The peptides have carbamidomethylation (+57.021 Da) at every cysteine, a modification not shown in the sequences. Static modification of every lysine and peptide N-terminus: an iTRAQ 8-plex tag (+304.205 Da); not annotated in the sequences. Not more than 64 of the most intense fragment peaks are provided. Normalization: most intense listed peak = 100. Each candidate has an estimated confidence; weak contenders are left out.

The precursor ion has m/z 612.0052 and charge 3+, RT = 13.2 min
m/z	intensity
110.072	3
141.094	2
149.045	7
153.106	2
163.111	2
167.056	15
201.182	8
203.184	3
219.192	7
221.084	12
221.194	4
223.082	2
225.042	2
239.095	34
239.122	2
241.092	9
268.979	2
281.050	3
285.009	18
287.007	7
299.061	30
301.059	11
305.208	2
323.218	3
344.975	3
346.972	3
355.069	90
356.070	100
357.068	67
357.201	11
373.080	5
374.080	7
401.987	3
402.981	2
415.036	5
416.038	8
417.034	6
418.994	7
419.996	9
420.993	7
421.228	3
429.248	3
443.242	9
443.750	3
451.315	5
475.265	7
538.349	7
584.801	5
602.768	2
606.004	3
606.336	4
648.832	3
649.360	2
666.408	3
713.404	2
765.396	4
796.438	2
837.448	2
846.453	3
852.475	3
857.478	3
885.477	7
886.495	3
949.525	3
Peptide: RHDTAPGEQSK
Posterior probability: 0.90
Monoisotopic mass: 1832.9954 Da | Precursor error: -0.9 ppm | Bond coverage: 6 of 10 | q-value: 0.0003 | Order not shown by the fragments: R1-D3, T4-A5, G7-E8
Assigned peaks:
| m/z | ion |
|---|---|
| 110.072 | imm. H |
| 357.201 | b3^2+ |
| 443.242 | b5^2+ |
| 451.315 | y1 |
| 475.265 | y6^2+ |
| 538.349 | y2 |
| 584.801 | b8^2+ |
| 606.004 | p-H2O^3+ |
| 606.336 | p-NH3^3+ |
| 648.832 | b9^2+ |
| 666.408 | y3 |
| 713.404 | b3 |
| 796.438 | b4-H2O |
| 852.475 | y5 |
| 885.477 | b5 |
| 949.525 | y6 |

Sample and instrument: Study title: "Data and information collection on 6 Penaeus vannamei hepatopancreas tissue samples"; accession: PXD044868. The sample comes from Penaeus vannamei. Recorded for this sample: material: hepatopancreas; treatment: white spot syndrome virus infection; time: 12 h post infection. For digestion, trypsin was used. Acquisition instrument: Q Exactive HF.